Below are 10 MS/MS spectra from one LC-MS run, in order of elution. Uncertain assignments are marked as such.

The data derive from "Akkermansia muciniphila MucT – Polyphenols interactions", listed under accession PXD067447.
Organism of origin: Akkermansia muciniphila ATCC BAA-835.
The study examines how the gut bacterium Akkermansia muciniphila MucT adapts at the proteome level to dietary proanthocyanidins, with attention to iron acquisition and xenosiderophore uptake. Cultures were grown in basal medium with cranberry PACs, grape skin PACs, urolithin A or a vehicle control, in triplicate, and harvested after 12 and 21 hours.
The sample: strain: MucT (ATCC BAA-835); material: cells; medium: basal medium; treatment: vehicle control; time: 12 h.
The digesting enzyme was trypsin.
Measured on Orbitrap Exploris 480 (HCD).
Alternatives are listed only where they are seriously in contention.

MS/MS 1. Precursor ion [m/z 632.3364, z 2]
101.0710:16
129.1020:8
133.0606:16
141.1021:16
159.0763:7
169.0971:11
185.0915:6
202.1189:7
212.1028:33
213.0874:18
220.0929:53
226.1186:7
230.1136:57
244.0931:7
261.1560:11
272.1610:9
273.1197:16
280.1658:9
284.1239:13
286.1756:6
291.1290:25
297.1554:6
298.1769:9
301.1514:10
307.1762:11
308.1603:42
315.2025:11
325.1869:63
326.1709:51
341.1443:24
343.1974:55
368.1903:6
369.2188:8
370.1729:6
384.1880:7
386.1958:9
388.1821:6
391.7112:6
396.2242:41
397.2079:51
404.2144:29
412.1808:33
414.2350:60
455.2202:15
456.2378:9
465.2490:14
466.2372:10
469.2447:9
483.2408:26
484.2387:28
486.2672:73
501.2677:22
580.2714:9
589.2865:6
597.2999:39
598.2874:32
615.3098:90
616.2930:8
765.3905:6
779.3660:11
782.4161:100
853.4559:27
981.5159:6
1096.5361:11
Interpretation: unassigned

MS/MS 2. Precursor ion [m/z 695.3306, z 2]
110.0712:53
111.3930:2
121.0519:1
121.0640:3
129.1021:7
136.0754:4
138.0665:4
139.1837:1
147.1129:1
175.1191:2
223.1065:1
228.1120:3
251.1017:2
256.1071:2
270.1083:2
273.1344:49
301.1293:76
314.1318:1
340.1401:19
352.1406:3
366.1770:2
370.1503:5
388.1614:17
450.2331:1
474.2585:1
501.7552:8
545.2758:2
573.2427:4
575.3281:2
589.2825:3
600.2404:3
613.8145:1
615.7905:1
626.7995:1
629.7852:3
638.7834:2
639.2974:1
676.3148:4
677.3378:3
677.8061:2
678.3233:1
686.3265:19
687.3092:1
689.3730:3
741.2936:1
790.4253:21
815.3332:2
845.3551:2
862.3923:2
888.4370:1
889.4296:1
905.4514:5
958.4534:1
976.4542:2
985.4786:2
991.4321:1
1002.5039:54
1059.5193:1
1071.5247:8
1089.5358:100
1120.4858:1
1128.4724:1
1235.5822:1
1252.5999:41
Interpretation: HYSPDTNC[+71.0371]RIL - 75%
Fragment assignments:
m/z 575.3281: y4
m/z 689.3730: y5
m/z 790.4253: y6
m/z 905.4514: y7
m/z 1002.5039: y8
m/z 501.7552: y8++
m/z 1089.5358: y9
m/z 545.2758: y9++
m/z 1252.5999: y10
m/z 626.7995: y10++
m/z 301.1293: b2
m/z 388.1614: b3
m/z 600.2404: b5
m/z 815.3332: b7
m/z 573.2427: b9++
m/z 629.7852: b10++
m/z 985.4786: y8-NH3
m/z 1071.5247: y9-H2O
m/z 1235.5822: y10-NH3
m/z 370.1503: b3-H2O
m/z 273.1344: a2
m/z 686.3265: precursor-H2O++
m/z 223.1065: YS-CO internal
m/z 251.1017: YS internal
m/z 314.1318: PDT internal
m/z 110.0712: H immonium
m/z 136.0754: Y immonium

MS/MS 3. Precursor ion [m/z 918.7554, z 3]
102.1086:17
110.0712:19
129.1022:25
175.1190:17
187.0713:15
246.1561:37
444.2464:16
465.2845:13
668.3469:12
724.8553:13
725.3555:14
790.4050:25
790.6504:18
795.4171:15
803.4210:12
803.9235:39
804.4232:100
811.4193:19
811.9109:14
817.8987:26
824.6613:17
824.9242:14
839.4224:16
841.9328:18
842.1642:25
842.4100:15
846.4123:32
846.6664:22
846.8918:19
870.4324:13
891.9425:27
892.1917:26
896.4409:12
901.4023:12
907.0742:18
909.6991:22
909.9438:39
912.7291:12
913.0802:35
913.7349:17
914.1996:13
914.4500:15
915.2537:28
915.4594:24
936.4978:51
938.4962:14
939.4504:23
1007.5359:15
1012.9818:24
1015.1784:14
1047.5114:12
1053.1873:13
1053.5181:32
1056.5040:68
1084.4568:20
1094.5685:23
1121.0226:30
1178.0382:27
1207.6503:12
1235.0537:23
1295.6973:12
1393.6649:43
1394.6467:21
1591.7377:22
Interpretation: EGVNNESFNEWHERDVVNLC[+71.0371]HR - 30%
Fragment assignments:
m/z 175.1190: y1
m/z 724.8553: y11++
m/z 817.8987: y12++
m/z 939.4504: y14++
m/z 1012.9818: y15++
m/z 1056.5040: y16++
m/z 1121.0226: y17++
m/z 1178.0382: y18++
m/z 1235.0537: y19++
m/z 187.0713: b2
m/z 913.0802: precursor-NH3+++
m/z 110.0712: H immonium
m/z 725.3555: y11++ 13C

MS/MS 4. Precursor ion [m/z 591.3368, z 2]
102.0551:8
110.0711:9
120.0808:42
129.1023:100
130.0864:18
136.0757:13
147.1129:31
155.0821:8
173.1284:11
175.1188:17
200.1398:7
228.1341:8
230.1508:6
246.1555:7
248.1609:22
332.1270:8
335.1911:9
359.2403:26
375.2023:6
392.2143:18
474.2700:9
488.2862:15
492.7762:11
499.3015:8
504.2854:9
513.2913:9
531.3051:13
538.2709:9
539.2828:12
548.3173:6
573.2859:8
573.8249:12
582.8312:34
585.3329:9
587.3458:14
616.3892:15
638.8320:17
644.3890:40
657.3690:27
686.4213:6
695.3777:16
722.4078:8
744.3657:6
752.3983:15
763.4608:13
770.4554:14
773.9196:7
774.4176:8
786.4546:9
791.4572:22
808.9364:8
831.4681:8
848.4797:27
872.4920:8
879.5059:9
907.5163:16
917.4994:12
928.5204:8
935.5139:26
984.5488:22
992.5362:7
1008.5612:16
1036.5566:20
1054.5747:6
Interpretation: VGPGTIGTPVGAR - 99%
PTMs: none
Elemental formula: C51H88N16O16
Intensity explained: 27%
Fragment assignments:
m/z 175.1188: y1
m/z 246.1555: y2
m/z 499.3015: y5
m/z 657.3690: y7
m/z 770.4554: y8
m/z 928.5204: y10
m/z 513.2913: y11++
m/z 879.5059: b10
m/z 1008.5612: y11-NH3
m/z 504.2854: y11-H2O++
m/z 129.1023: a2
m/z 582.8312: precursor-NH3++
m/z 228.1341: VGA internal

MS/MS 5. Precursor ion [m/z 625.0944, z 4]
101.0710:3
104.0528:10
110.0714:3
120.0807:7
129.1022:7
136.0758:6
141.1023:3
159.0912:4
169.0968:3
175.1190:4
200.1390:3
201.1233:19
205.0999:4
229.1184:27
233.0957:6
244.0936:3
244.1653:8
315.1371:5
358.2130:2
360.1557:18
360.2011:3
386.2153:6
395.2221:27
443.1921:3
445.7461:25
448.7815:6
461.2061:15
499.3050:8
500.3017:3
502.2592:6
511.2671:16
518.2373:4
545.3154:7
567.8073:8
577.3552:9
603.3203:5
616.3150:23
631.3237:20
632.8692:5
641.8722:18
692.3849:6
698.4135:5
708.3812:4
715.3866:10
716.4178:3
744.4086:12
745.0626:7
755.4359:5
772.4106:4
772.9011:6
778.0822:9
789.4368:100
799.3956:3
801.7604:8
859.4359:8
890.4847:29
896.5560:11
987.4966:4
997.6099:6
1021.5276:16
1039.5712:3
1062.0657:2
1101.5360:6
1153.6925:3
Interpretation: ERMTLIDQNIEGVTPSKLINPK with an M+1 precursor - 99%
PTMs: none
Elemental formula: C108H186N30O35S
Intensity explained: 26%
Fragment assignments:
m/z 244.1653: y2
m/z 358.2130: y3
m/z 896.5560: y8
m/z 448.7815: y8++
m/z 997.6099: y9
m/z 499.3050: y9++
m/z 1153.6925: y11
m/z 577.3552: y11++
m/z 641.8722: y12++
m/z 698.4135: y13++
m/z 755.4359: y14++
m/z 518.2373: b4
m/z 631.3237: b5
m/z 744.4086: b6
m/z 859.4359: b7
m/z 987.4966: b8
m/z 1101.5360: b9
m/z 129.1022: y1-H2O
m/z 632.8692: y12-H2O++
m/z 716.4178: a6
m/z 101.0710: Q immonium
m/z 104.0528: M immonium

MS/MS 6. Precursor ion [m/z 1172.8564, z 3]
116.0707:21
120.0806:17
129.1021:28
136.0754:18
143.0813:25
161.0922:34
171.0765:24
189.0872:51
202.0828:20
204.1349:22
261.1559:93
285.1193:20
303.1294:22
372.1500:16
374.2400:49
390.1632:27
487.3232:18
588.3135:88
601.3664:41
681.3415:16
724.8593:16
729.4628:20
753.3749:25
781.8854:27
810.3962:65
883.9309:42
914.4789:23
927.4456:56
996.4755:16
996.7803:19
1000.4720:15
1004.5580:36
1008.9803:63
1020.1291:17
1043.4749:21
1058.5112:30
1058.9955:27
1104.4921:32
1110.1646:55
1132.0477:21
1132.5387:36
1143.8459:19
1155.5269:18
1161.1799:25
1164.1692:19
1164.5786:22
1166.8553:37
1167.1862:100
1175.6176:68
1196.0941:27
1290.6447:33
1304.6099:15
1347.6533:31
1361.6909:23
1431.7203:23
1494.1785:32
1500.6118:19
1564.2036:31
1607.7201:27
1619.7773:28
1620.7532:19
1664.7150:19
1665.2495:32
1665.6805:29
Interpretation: no reliable match

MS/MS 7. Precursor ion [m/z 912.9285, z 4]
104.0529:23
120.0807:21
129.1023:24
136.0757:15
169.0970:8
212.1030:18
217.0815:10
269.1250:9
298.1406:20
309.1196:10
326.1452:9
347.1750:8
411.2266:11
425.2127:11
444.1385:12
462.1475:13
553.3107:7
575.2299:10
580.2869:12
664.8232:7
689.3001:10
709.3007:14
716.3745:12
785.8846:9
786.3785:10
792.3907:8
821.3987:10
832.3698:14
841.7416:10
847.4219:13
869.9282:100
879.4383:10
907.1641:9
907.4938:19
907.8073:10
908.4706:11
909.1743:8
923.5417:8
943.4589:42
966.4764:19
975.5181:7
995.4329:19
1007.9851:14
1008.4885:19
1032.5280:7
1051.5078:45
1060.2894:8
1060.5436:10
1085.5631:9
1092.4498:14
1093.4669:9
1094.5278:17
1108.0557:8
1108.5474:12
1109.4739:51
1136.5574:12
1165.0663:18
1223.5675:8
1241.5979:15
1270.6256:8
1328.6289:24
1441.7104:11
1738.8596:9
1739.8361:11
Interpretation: [+26.0157]-CGMSGLKEYNPNGGLSEFPAELSFQSYYKYSR - 75%
Fragment assignments:
m/z 425.2127: y3
m/z 553.3107: y4
m/z 716.3745: y5
m/z 879.4383: y6
m/z 966.4764: y7
m/z 1094.5278: y8
m/z 1241.5979: y9
m/z 1328.6289: y10
m/z 664.8232: y10++
m/z 1441.7104: y11
m/z 785.8846: y12++
m/z 821.3987: y13++
m/z 1738.8596: y14
m/z 869.9282: y14++
m/z 580.2869: y14+++
m/z 943.4589: y15++
m/z 1007.9851: y16++
m/z 1051.5078: y17++
m/z 1108.0557: y18++
m/z 1136.5574: y19++
m/z 1165.0663: y20++
m/z 1270.6256: y22++
m/z 847.4219: y22+++
m/z 462.1475: b5
m/z 575.2299: b6
m/z 832.3698: b8
m/z 995.4329: b9
m/z 1109.4739: b10
m/z 689.3001: b13++
m/z 1223.5675: y9-H2O
m/z 444.1385: b5-H2O
m/z 1092.4498: b10-NH3
m/z 709.3007: b14-NH3++
m/z 169.0970: PA internal
m/z 212.1030: NP internal
m/z 217.0815: SE internal
m/z 269.1250: PNG internal
m/z 298.1406: PAE internal
m/z 326.1452: NPN internal
m/z 411.2266: PAEL internal
m/z 104.0529: M immonium
m/z 120.0807: F immonium
m/z 136.0757: Y immonium
m/z 1008.4885: y16++ 13C

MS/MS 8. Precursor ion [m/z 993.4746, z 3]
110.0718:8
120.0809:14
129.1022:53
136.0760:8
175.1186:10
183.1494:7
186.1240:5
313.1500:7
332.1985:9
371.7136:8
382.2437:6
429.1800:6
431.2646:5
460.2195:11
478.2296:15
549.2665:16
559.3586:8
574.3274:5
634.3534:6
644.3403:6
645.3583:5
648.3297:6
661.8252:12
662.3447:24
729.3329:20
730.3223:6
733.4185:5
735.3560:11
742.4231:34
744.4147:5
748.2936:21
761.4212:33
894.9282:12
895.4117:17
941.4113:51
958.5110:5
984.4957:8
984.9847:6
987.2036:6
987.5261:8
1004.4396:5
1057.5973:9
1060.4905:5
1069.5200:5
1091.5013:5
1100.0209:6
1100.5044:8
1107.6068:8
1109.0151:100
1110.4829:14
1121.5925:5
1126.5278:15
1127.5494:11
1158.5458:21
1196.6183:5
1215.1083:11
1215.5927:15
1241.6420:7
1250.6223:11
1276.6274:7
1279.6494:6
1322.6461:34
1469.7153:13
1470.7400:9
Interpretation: DSKFALVPLCDGFDFPVGKPDGNGYYR with an M+1 precursor - 90%
PTMs: none
Elemental formula: C137H197N33O40S
Intensity explained: 60%
Fragment assignments:
m/z 175.1186: y1
m/z 729.3329: y6
m/z 941.4113: y8
m/z 1069.5200: y9
m/z 1126.5278: y10
m/z 1322.6461: y12
m/z 661.8252: y12++
m/z 1469.7153: y13
m/z 735.3560: y13++
m/z 894.9282: y16++
m/z 1060.4905: y19++
m/z 1109.0151: y20++
m/z 1158.5458: y21++
m/z 1250.6223: y23++
m/z 478.2296: b4
m/z 549.2665: b5
m/z 662.3447: b6
m/z 761.4212: b7
m/z 1100.0209: y20-H2O++
m/z 1100.5044: y20-NH3++
m/z 313.1500: b3-H2O
m/z 460.2195: b4-H2O
m/z 644.3403: b6-H2O
m/z 634.3534: a6
m/z 186.1240: GK internal
m/z 332.1985: FAL internal
m/z 382.2437: PVGK internal
m/z 429.1800: PLCD internal
m/z 431.2646: FALV internal
m/z 120.0809: F immonium
m/z 136.0760: Y immonium

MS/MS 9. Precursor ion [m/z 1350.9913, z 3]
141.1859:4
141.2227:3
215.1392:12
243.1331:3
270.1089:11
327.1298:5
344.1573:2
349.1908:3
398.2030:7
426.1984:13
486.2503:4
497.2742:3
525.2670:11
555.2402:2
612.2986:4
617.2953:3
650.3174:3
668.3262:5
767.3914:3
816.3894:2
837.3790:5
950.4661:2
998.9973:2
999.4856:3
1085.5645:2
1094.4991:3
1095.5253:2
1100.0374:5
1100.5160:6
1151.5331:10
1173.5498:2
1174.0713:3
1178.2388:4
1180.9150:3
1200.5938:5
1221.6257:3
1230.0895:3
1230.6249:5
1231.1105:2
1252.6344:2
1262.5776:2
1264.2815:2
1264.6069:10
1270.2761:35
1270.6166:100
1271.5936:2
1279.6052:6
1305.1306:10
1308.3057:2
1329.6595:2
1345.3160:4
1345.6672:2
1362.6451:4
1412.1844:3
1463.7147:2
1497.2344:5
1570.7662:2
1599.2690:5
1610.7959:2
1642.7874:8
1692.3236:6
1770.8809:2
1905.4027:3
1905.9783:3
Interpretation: EIPGDGVVSGFGLVDGRPVAC[+71.0371]AASDFLAQGGSLGYMHAMK - 65%
Fragment assignments:
m/z 349.1908: y3
m/z 486.2503: y4
m/z 617.2953: y5
m/z 837.3790: y7
m/z 950.4661: y8
m/z 1094.4991: y10
m/z 1151.5331: y11
m/z 1279.6052: y12
m/z 1463.7147: y14
m/z 1610.7959: y15
m/z 1100.5160: y21++
m/z 1305.1306: y25++
m/z 1362.6451: y26++
m/z 1412.1844: y27++
m/z 1497.2344: y29++
m/z 1570.7662: y30++
m/z 1599.2690: y31++
m/z 1642.7874: y32++
m/z 1692.3236: y33++
m/z 1270.2761: y38+++
m/z 243.1331: b2
m/z 668.3262: b7
m/z 767.3914: b8
m/z 1262.5776: y12-NH3
m/z 650.3174: b7-H2O
m/z 1905.9783: b20-NH3
m/z 215.1392: a2
m/z 1345.3160: precursor-NH3+++
m/z 270.1089: PGD internal
m/z 327.1298: PGDG internal
m/z 426.1984: PGDGV internal
m/z 525.2670: PGDGVV internal
m/z 1270.6166: y38+++ 13C

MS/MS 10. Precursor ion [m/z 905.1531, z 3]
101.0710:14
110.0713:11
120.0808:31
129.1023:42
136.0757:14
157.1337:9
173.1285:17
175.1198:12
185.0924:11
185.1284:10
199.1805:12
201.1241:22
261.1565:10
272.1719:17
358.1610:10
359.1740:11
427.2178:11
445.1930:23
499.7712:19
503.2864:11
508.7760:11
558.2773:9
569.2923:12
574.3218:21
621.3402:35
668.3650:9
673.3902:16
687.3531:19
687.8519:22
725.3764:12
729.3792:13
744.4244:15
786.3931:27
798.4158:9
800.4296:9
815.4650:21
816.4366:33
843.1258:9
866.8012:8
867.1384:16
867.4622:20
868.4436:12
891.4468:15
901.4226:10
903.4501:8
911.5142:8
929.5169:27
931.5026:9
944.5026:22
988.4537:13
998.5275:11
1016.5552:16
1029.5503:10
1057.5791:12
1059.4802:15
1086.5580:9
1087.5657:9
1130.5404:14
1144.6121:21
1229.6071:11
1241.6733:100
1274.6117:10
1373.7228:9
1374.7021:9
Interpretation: IC[+71.0371]KEATVISIEDVPSLEAAVAELNK - 65%
Fragment assignments:
m/z 261.1565: y2
m/z 503.2864: y4
m/z 574.3218: y5
m/z 673.3902: y6
m/z 744.4244: y7
m/z 815.4650: y8
m/z 944.5026: y9
m/z 1057.5791: y10
m/z 1144.6121: y11
m/z 1241.6733: y12
m/z 621.3402: y12++
m/z 867.4622: y24+++
m/z 816.4366: b7
m/z 929.5169: b8
m/z 1016.5552: b9
m/z 508.7760: b9++
m/z 1373.7228: b12
m/z 687.3531: b12++
m/z 129.1023: y1-H2O
m/z 798.4158: b7-H2O
m/z 911.5142: b8-H2O
m/z 998.5275: b9-H2O
m/z 499.7712: b9-H2O++
m/z 173.1285: TV-CO internal
m/z 185.0924: PS internal
m/z 201.1241: TV internal
m/z 358.1610: IED internal
m/z 427.2178: PSLE internal
m/z 445.1930: SIED internal
m/z 569.2923: PSLEAA internal
m/z 687.8519: b12++ 13C